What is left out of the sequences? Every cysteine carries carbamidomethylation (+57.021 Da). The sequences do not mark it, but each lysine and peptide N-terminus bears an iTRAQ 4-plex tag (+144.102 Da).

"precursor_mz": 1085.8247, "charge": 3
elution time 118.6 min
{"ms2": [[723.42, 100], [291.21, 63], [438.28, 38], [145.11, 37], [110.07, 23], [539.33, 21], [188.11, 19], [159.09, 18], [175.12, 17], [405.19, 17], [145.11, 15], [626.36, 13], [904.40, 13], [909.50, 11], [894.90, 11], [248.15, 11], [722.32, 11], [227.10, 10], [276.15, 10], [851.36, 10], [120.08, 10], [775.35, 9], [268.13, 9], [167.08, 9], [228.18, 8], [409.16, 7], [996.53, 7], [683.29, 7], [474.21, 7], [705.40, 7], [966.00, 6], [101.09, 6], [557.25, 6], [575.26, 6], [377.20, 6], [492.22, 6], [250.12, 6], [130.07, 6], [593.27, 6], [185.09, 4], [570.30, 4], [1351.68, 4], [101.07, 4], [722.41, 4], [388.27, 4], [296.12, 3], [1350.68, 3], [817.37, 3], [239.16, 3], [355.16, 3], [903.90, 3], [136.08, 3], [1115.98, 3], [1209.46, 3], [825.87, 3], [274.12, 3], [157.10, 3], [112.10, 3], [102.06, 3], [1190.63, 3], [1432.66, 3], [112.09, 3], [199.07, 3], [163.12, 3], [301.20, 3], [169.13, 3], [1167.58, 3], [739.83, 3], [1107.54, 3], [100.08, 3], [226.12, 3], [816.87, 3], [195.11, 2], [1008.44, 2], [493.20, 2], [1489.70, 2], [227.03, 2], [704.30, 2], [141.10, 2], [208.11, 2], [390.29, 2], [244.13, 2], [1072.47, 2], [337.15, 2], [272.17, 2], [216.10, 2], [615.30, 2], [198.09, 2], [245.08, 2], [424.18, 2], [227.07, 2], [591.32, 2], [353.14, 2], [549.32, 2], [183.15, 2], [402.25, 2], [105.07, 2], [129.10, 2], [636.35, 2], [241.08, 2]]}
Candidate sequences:
  MESTEENEDRLATSS[Phospho]PEQSWPSTFK selected as M+1: 65%
  MESTEENEDRLAT[Phospho]SSPEQSWPSTFK selected as M+1: 15%
  MESTEENEDRLATS[Phospho]SPEQSWPSTFK selected as M+1: 15%
From protein: Protein PML (Pml, Q60953)
Residues: 501-525
Annotation, taking the likeliest candidate: [(291.21, "y1"), (438.28, "y2"), (539.33, "y3"), (626.36, "y4"), (723.42, "y5"), (909.50, "y6"), (996.53, "y7"), (1350.68, "y10"), (276.15, "b1"), (405.19, "b2"), (492.22, "b3"), (593.27, "b4"), (722.32, "b5"), (851.36, "b6"), (1209.46, "b9"), (683.29, "b10^2"), (739.83, "b11^2"), (775.35, "b12^2"), (825.87, "b13^2"), (705.40, "y5-18"), (474.21, "b3-18"), (575.26, "b4-18"), (704.30, "b5-18"), (816.87, "b13-18^2"), (903.90, "b15-98^2"), (248.15, "a1"), (377.20, "a2"), (157.10, "int. PS-28"), (167.08, "int. PS-18"), (185.09, "int. PS"), (198.09, "int. QS-18"), (216.10, "int. QS"), (227.07, "int. ED-18"), (227.10, "int. PE"), (245.08, "int. ED"), (274.12, "int. SW"), (337.15, "int. PEQ-18"), (355.16, "int. PEQ"), (101.07, "immonium Q"), (102.06, "immonium E"), (112.09, "immonium R-17"), (120.08, "immonium F"), (159.09, "immonium W"), (145.11, "intact tag"), (817.37, "b13-18^2 M+1"), (904.40, "b15-98^2 M+1"), (1351.68, "y10 M+1")]

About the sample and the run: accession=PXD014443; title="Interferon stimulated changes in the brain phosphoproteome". Sample species: Mus musculus. Sample details: material: primary astrocytes; extract: singly phosphorylated peptides; fraction: 2. Peptides were produced with trypsin as the protease. Spectrometer: Q Exactive.